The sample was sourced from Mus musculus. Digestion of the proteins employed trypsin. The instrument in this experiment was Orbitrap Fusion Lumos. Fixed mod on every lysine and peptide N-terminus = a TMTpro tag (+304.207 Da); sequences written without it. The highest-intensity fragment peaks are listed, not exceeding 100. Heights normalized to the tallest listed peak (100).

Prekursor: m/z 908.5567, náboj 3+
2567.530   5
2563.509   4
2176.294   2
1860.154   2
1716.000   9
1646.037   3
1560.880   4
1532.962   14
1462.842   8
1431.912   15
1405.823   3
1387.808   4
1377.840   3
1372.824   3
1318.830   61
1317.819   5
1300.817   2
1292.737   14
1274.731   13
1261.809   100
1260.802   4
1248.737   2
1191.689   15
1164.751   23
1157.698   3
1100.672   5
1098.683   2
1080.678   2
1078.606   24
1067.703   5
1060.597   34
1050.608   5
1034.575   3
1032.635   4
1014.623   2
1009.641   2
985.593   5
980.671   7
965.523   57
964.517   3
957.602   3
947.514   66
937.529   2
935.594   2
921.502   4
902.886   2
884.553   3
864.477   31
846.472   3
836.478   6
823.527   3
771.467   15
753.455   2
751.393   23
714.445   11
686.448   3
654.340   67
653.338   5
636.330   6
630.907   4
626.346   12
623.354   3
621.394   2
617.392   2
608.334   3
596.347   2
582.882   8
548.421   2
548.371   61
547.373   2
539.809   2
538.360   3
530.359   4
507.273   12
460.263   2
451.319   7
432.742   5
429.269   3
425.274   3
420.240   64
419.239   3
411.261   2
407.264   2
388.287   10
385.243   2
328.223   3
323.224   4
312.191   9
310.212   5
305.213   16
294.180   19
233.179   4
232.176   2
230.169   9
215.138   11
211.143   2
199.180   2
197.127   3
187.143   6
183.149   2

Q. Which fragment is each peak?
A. 451.319 (y1), 548.371 (y2), 980.671 (y3), 1067.703 (y4), 1164.751 (y5), 582.882 (y5²⁺), 1261.809 (y6), 1318.830 (y7), 1431.912 (y8), 1532.962 (y9), 1646.037 (y10), 823.527 (y10²⁺), 420.240 (b1), 507.273 (b2), 654.340 (b3), 751.393 (b4), 864.477 (b5), 965.523 (b6), 1078.606 (b7), 1191.689 (b8), 1292.737 (b9), 1405.823 (b10), 1462.842 (b11), 2176.294 (b15), 530.359 (y2-H2O), 1300.817 (y7-H2O), 1100.672 (y15-NH3²⁺), 636.330 (b3-H2O), 846.472 (b5-H2O), 947.514 (b6-H2O), 1060.597 (b7-H2O), 1274.731 (b9-H2O), 1387.808 (b10-H2O), 626.346 (a3), 836.478 (a5), 937.529 (a6), 1050.608 (a7), 902.886 (p-NH3³⁺), 183.149 (internal-PI-CO), 187.143 (internal-IT-CO), 197.127 (internal-IT-H2O), 211.143 (internal-PI), 215.138 (internal-IT), 294.180 (internal-PIT-H2O), 310.212 (internal-ITI-H2O), 312.191 (internal-PIT), 328.223 (internal-ITI), 385.243 (internal-ITLG), 425.274 (internal-PITI), 429.269 (internal-TIIT), 538.360 (internal-PITII), 617.392 (internal-PSK), 714.445 (internal-PPSK), 305.213 (intact tag)

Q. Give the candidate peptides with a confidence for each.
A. N[+0.9840]SFPITIITLGPPSKPK
Estimated probability: 99%

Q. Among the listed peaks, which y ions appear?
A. y1, y2, y3, y4, y5, y6, y7, y8, y9 and y10.

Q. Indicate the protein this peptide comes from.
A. Titin (Ttn, A2ASS6), residues 29434 to 29450.

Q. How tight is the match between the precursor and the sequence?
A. That is an error of +1.0 ppm, since the calculated m/z is 908.5558.

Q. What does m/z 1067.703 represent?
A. The ion observed at m/z 1067.703 is y4. It represents the last 4 residues (SKPK), charge 1+.